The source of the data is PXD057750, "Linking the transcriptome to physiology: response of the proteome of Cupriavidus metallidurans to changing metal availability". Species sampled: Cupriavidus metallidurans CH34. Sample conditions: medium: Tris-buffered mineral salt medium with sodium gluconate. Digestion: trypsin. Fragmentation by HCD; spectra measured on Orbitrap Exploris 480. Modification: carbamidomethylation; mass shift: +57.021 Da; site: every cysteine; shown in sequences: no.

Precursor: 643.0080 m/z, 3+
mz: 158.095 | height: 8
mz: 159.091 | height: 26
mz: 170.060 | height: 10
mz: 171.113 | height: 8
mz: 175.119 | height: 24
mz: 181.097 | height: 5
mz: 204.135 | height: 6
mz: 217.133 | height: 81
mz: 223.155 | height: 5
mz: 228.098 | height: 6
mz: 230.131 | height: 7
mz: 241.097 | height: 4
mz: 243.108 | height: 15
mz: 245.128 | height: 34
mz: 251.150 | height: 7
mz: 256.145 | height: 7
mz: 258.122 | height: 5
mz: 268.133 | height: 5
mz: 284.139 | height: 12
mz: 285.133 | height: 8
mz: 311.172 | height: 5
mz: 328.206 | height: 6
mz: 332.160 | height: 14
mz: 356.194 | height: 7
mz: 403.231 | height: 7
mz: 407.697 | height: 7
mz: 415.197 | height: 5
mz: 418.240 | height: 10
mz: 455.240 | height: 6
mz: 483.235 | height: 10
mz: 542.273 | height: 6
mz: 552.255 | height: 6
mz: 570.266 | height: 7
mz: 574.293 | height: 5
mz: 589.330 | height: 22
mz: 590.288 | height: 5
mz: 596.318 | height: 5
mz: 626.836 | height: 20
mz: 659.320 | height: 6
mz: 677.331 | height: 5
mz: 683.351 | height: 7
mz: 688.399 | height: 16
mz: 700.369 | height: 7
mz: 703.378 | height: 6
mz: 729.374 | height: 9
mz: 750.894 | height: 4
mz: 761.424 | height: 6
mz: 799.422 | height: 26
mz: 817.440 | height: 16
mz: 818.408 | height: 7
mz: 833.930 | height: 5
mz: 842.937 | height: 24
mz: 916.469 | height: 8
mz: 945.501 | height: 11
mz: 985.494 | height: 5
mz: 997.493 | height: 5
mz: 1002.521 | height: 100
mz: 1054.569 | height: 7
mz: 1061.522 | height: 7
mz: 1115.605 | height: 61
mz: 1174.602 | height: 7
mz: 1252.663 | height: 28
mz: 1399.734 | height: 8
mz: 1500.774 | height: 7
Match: WATSGLGTVGHVMLEQIK
Confidence: tentative, 60%
Could also be: none close
Ions assigned:
immonium W 159.09
a2+ 230.13
b2+ 258.12
y6+ 761.42
y9+ 1054.57